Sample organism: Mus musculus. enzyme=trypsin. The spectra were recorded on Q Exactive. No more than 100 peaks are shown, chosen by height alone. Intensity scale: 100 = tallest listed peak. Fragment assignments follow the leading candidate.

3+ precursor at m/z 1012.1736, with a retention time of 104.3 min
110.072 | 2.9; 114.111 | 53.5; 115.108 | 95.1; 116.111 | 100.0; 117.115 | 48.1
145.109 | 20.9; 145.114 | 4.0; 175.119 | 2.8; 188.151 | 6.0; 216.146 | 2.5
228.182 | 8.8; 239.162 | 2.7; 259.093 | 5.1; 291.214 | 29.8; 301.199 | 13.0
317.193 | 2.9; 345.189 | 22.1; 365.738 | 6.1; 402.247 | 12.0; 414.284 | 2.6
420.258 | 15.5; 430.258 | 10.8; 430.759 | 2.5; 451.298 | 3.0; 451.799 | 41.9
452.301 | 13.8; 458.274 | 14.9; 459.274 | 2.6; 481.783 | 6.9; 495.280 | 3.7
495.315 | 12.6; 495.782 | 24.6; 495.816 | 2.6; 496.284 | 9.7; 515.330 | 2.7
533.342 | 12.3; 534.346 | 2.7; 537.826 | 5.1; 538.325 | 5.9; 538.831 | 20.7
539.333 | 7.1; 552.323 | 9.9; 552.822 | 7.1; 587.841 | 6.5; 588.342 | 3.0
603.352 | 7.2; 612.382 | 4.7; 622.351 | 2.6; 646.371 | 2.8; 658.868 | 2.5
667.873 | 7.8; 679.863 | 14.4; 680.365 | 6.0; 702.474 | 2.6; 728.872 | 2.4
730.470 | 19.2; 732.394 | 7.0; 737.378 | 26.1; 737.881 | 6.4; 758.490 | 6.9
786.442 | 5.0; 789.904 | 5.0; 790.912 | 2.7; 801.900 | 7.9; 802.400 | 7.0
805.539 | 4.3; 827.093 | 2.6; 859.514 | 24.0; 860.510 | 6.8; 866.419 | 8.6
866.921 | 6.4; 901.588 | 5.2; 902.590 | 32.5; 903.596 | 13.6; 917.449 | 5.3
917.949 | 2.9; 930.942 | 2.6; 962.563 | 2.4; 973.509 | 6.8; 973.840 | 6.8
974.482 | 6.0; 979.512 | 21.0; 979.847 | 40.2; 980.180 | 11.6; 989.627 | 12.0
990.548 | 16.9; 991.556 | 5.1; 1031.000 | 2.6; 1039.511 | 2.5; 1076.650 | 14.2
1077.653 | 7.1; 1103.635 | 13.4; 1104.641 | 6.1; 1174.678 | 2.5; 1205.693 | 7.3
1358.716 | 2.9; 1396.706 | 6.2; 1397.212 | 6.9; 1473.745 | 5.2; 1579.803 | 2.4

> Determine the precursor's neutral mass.
A neutral mass of 3033.499 Da follows from (m/z − 1.00728) × 3.

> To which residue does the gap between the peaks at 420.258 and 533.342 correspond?
The step is 113.084; leucine or isoleucine (L/I) has residue mass 113.084 and matches it.

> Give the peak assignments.
tag reporter (114.11) | tag reporter (115.11) | tag reporter (116.11) | tag reporter (117.12) | whole tag (145.11) | a1 (188.15) | b1 (216.15) | int EE (259.09) | y1 (291.21) | a2 (317.19) | b2 (345.19) | b4(2+) (365.74) | y2-H2O (402.25) | y2 (420.26) | b5(2+) (430.26) | b5(2+) M+1 (430.76) | y5(2+) (451.80) | y5(2+) M+1 (452.30) | b3 (458.27) | b3 M+1 (459.27) | y6(2+) (495.32) | b6(2+) (495.78) | y6(2+) M+1 (495.82) | b6(2+) M+1 (496.28) | y3-H2O (515.33) | y3 (533.34) | y3 M+1 (534.35) | y7(2+) (538.83) | y7(2+) M+1 (539.33) | b7(2+) (552.32) | b7(2+) M+1 (552.82) | b8(2+) (587.84) | b8(2+) M+1 (588.34) | y8(2+) (603.35) | int PK[+144.1021]IE (612.38) | b9-H3PO4(2+) (622.35) | int IK[+144.1021]EM (646.37) | y9-H2O(2+) (658.87) | y9(2+) (667.87) | b10-H3PO4(2+) (679.86) | b10-H3PO4(2+) M+1 (680.37) | a4 (702.47) | b4 (730.47) | y10(2+) (732.39) | b11-H3PO4(2+) (737.38) | b11-H3PO4(2+) M+1 (737.88) | y11(2+) (789.90) | b12-H3PO4(2+) (801.90) | b12-H3PO4(2+) M+1 (802.40) | y4 (805.54) | b5 (859.51) | b5 M+1 (860.51) | b13-H3PO4(2+) (866.42) | b13-H3PO4(2+) M+1 (866.92) | y5 (902.59) | y5 M+1 (903.60) | y14-H3PO4(2+) (917.45) | y14-H3PO4(2+) M+1 (917.95) | b14-H3PO4(2+) (930.94) | a6 (962.56) | parent-H3PO4(3+) (979.51) | parent-H3PO4(3+) M+1 (979.85) | parent-H3PO4(3+) M+2 (980.18) | y6 (989.63) | b6 (990.55) | b6 M+1 (991.56) | y16-H3PO4(2+) (1039.51) | y7 (1076.65) | y7 M+1 (1077.65) | b7 (1103.64) | b7 M+1 (1104.64) | b8 (1174.68) | y8 (1205.69) | b10-H3PO4 (1358.72) | b11-H3PO4 (1473.75)

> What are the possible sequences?
[+144.1021]-AEIK[+144.1021]EMLAS[+79.9663]DDEEESSPK[+144.1021]IEK[+144.1021], high, 99%

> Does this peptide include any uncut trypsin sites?
The missed-cleavage count is 2, with no cut after K4 and K18.

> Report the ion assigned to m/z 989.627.
m/z 989.627 represents y6, namely the last 6 residues (SPKIEK), charge 1+.

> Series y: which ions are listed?
y1, y2, y3, y4, y5, y6, y7, y8, y9, y10 and y11.

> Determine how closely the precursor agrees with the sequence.
The calculated value is m/z 1012.1724, and the resulting error is +1.2 ppm.